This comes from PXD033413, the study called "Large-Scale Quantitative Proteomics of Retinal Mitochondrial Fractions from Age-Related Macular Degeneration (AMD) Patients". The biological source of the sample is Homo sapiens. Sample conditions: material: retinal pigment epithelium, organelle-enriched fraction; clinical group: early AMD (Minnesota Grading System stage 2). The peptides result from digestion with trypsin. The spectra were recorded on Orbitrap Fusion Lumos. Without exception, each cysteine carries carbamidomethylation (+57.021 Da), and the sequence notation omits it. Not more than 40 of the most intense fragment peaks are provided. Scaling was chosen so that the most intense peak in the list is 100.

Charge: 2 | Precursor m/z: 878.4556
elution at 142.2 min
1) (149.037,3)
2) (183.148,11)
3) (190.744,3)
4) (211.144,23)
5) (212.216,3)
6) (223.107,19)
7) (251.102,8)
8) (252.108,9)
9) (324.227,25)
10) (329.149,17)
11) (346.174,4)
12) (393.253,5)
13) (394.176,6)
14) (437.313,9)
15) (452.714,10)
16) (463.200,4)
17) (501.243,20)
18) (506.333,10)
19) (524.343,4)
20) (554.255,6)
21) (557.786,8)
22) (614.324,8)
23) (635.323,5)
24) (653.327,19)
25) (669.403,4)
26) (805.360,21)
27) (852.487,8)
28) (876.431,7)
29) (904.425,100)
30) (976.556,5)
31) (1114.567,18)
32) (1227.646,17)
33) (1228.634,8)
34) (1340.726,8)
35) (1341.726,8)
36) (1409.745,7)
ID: HNPGGPSSAVPLLLSYF 99%
Precursor mass error: -1.4 ppm
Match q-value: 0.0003
Protein's organism: Homo sapiens
Assignments:
| m/z | ion |
|---|---|
| 904.425 | b10 |
| 324.227 | int(PLL) |
| 211.144 | int(PL) |
| 805.360 | b9 |
| 501.243 | b11^2 |
| 223.107 | int(SY-CO) |
| 1114.567 | b12 |
| 329.149 | y2 |
| 1227.646 | b13 |
| 183.148 | int(PL-CO) |
| 452.714 | b10^2 |
| 437.313 | int(PLLL) |
| 252.108 | b2 |
| 1341.726 | b14 iso1 |
| 251.102 | int(SY) |
| 614.324 | b13^2 |
| 1340.726 | b14 |
| 852.487 | y7 |
| 557.786 | b12^2 |
| 876.431 | a10 |
| 1409.745 | b15-H2O |
| 394.176 | b9-H2O^2 |
| 463.200 | b5 |
| 524.343 | int(PLLLS) |